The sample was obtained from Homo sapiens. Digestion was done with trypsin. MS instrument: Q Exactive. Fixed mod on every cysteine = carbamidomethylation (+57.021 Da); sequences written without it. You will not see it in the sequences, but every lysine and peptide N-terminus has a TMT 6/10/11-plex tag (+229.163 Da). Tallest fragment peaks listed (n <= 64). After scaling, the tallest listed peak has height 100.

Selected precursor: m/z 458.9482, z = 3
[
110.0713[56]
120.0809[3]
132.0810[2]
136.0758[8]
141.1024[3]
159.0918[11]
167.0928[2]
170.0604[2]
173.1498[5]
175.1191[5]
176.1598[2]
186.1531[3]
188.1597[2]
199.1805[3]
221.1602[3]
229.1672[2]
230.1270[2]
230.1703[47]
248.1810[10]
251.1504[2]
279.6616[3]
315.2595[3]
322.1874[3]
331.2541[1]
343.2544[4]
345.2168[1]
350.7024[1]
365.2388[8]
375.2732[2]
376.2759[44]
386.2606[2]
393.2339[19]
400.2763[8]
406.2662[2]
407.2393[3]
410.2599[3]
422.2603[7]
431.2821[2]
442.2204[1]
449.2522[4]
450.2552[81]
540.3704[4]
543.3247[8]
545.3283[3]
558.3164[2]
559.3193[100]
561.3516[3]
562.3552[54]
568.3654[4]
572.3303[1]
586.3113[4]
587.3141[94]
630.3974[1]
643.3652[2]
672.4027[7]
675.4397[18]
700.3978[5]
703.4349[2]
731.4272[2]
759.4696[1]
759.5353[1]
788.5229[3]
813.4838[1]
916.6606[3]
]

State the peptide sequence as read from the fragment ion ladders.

Precursor record: m/z 458.9482 | charge 3+ | neutral mass 1373.823 Da.

The y ladder begins at 19.018 (water plus a proton) and is read from the C-terminus:
y1 376.2759: +357.2581 = K(+229.16)
y2 562.3552: +186.0793 = W
y3 675.4397: +113.0845 = L/I
y4 788.5229: +113.0832 = L/I
Delta mass, final y ion to intact peptide (MH+): 586.31 = a stretch of undetermined residues

b series | from N-terminus | start H+ (1.007):
b1 393.2339: +392.2266 = Y with the terminal +229.16
b2 450.2552: +57.0213 = G
b3 587.3141: +137.0589 = H
b4 700.3978: +113.0837 = L/I
b5 813.4838: +113.0860 = L/I
Step from the last b ion to MH+ less water: 543.34 = a gap consistent with K(+229.16) + W

Match: YGHLLWK, calculated mass 1373.823 Da. Telling L from I takes more than these masses.

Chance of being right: 99%
What each peak is:
- 110.07: immonium H
- 136.08: immonium Y
- 159.09: immonium W
- 230.17: cleaved tag
- 251.15: int HL
- 350.70: b4++
- 365.24: a1+
- 376.28: y1+
- 393.23: b1+
- 422.26: a2+
- 450.26: b2+
- 545.33: y2-NH3+
- 559.32: a3+
- 562.36: y2+
- 587.31: b3+
- 672.40: a4+
- 675.44: y3+
- 700.40: b4+
- 788.52: y4+
- 813.48: b5+